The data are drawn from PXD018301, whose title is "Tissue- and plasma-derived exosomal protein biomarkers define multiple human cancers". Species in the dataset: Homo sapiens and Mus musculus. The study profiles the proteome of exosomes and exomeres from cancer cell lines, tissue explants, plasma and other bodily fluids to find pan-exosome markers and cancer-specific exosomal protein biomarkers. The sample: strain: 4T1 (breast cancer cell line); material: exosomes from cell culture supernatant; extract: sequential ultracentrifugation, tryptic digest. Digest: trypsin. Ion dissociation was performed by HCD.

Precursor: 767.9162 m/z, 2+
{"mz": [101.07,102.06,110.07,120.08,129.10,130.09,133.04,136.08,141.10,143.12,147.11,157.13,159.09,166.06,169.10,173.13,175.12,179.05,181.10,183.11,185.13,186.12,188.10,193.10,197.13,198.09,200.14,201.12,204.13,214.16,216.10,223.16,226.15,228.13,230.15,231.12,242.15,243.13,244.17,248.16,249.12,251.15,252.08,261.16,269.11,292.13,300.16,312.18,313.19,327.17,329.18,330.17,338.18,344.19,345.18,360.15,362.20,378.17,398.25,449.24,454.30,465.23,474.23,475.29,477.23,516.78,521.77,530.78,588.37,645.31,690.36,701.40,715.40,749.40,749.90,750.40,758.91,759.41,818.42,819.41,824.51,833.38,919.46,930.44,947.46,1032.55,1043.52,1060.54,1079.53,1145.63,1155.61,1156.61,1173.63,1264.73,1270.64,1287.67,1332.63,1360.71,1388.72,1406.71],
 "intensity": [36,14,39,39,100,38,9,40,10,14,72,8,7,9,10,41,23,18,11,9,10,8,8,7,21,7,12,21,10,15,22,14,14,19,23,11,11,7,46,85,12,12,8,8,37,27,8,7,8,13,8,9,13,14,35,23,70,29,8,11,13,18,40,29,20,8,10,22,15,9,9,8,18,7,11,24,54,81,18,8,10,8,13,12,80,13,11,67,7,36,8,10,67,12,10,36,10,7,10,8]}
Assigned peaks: 147.11 (y1 +K); 248.16 (y2 +T); 362.20 (y3 +N); 475.29 (y4 +L); 588.37 (y5 +L); 242.15 (b2 +QL); 398.25 (b3 +R); 690.36 (b5 +EY); 818.42 (b6 +Q); 947.46 (b7 +E); 474.23 (b7^2); 1060.54 (b8 +L); 530.78 (b8^2); 1173.63 (b9 +L); 1287.67 (b10 +N); 1388.72 (b11 +T); 129.10 (y1-18); 130.09 (y1-17); 230.15 (y2-18); 344.19 (y3-18); 345.18 (y3-17); 930.44 (b7-17); 465.23 (b7-18^2); 1043.52 (b8-17); 521.77 (b8-18^2); 1155.61 (b9-18); 1156.61 (b9-17); 1270.64 (b10-17); 101.07 (a1); 214.16 (a2); 919.46 (a7); 1032.55 (a8); 1145.63 (a9); 758.91 (precursor-18^2); 759.41 (precursor-17^2); 188.10 (int NT-28); 198.09 (int NT-18); 200.14 (int LN-28); 216.10 (int NT); 228.13 (int LN); 243.13 (int EL); 292.13 (int YQ); 329.18 (int LNT); 102.06 (immonium E); 136.08 (immonium Y)
Shortlist: {"QLREYQELLNTK": "99%"}
Mods: none
Molecular formula: C67H111N19O22
Precursor mass error: +1.8 ppm
Intensity explained: 63%
Backbone bonds with an ion: 9 of 11
Source protein: Keratin, type II cytoskeletal 7 (Krt7, Q9DCV7)
Protein's organism: Mus musculus
Neutral mass: 1533.818 Da
Order not shown by the fragments: Q1-L2, E4-Y5